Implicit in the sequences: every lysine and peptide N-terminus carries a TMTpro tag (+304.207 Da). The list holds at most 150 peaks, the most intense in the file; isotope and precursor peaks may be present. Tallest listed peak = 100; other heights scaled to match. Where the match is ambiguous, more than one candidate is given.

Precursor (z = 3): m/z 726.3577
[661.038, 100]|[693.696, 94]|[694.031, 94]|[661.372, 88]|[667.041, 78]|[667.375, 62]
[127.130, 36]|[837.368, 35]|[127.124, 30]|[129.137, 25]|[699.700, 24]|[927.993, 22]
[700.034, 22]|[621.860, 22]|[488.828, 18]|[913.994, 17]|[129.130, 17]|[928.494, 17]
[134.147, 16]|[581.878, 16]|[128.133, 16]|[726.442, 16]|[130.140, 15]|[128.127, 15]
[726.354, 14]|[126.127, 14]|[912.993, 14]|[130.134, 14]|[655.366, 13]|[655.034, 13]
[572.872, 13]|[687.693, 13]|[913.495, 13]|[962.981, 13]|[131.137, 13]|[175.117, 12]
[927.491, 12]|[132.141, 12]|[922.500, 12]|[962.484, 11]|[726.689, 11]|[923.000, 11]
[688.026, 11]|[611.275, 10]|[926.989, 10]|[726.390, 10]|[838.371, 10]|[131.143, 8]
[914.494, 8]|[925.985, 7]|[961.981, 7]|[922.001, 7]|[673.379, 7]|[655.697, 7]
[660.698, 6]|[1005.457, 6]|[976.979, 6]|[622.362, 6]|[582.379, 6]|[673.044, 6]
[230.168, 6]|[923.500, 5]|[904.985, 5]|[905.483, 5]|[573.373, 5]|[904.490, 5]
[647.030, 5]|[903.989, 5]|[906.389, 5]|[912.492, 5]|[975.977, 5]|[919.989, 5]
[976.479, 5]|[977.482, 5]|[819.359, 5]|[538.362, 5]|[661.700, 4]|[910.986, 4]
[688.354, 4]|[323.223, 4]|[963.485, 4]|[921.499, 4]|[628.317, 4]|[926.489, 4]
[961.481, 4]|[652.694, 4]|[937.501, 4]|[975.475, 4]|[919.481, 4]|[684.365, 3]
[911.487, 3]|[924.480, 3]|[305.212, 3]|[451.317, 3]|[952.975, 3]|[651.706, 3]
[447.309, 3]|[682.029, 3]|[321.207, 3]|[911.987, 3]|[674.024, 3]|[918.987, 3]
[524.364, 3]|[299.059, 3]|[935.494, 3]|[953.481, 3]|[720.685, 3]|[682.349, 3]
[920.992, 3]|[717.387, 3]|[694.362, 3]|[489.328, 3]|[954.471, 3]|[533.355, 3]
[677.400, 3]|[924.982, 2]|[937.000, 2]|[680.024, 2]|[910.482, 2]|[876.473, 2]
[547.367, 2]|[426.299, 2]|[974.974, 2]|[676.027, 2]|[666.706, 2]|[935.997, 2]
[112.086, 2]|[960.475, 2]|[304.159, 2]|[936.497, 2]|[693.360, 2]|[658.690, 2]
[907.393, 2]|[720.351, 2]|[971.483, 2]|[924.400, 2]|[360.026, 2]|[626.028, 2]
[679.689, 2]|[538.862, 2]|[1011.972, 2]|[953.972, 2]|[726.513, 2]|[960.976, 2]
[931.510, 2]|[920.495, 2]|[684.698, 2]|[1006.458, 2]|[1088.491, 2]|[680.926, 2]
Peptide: KRT[+79.9663]VS[+79.9663]PEGYSER - 99%
Chemical formula: C75[13C]14H149N21[15N]4O33P2; Theoretical neutral mass: 2176.0576 Da; Precursor error: -2.9 ppm; Explained intensity: 39%; Cleavages seen: 5 of 11
Matched peaks:
* 112.086 = imm R-NH3
* 126.127 = reporter ion
* 127.124 = reporter ion
* 127.130 = reporter ion
* 128.127 = reporter ion
* 128.133 = reporter ion
* 129.130 = reporter ion
* 129.137 = reporter ion
* 130.134 = reporter ion
* 130.140 = reporter ion
* 131.137 = reporter ion
* 131.143 = reporter ion
* 132.141 = reporter ion
* 134.147 = reporter ion
* 175.117 = y1
* 304.159 = y2
* 305.212 = tag ion
* 447.309 = b2^2
* 488.828 = b3-H3PO4^2
* 489.328 = b3-H3PO4^2+i
* 538.362 = b4-H3PO4^2
* 538.862 = b4-H3PO4^2+i
* 611.275 = y5
* 621.860 = b5-H3PO4^2
* 622.362 = b5-H3PO4^2+i
* 693.696 = precursor-H3PO4^3
* 694.031 = precursor-H3PO4^3+i
* 694.362 = precursor-H3PO4^3+2i
* 720.351 = precursor-H2O^3
* 720.685 = precursor-H2O^3+i
* 726.354 = precursor^3
* 819.359 = y7-H2O
* 837.368 = y7
* 838.371 = y7+i
* 906.389 = y8-H3PO4
* 907.393 = y8-H3PO4+i
* 952.975 = b11-H3PO4^2
* 953.481 = b11-H3PO4^2+i
* 1005.457 = y9-H3PO4
* 1006.458 = y9-H3PO4+i

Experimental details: The sample: fraction: 5. Proteins were digested with trypsin. The fragmentation method was HCD.